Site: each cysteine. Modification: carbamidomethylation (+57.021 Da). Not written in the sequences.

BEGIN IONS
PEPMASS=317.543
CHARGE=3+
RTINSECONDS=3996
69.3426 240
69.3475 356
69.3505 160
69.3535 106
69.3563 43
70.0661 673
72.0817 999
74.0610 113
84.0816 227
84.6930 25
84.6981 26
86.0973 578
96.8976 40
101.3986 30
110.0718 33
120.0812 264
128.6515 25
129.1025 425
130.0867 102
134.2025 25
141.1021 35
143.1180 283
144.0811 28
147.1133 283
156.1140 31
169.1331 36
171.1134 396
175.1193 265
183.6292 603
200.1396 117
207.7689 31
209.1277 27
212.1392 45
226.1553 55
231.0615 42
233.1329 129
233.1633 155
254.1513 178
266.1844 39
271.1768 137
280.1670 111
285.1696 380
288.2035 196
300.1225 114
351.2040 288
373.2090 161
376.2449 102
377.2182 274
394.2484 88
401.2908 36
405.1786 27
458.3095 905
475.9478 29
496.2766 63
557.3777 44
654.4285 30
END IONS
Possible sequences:
1. AKPPVGLLR (99%)
Chemical formula: C44H79N13O10; Theoretical neutral mass: 949.6073 Da; Matched intensity: 58%; From protein: Pyrethroid hydrolase Ces2a (Ces2a, Q8QZR3); Protein positions: 64-72; Species: Mus musculus; Termini: one end was not made by the enzyme
Assignments: {"y1": 175.12, "y2": 288.20, "y3": 401.29, "y4": 458.31, "y5": 557.38, "y6": 654.43, "y7²⁺": 376.24, "b2": 200.14, "b4": 394.25, "y2-NH3": 271.18, "b3-NH3": 280.17, "b4-NH3": 377.22, "int GL-CO": 143.12, "int GL": 171.11, "int KP": 226.16, "int PVG": 254.15, "int PPVG": 351.20, "imm P": 70.07, "imm V": 72.08, "imm K-NH3": 84.08, "imm L/I": 86.10}

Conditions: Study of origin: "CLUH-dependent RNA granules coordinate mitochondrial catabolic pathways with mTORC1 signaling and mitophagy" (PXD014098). This sample is of Mus musculus origin. Sample details: material: primary hepatocytes; genotype: liver-specific Cluh knockout. The digestion used trypsin. The instrument was Q Exactive, and the fragmentation method was HCD.